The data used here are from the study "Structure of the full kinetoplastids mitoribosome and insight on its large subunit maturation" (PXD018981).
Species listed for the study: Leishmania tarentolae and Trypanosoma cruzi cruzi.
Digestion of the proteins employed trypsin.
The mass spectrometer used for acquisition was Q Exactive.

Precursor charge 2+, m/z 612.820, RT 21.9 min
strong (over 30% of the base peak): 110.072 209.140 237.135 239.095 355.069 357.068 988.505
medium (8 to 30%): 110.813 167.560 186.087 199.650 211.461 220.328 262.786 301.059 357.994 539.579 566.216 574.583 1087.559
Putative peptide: HVEALRENEK
ID confidence: low, 60%
Assigned peaks: 110.07 imm(H), 209.14 a2+, 237.14 b2+, 988.51 y8+, 1087.56 y9+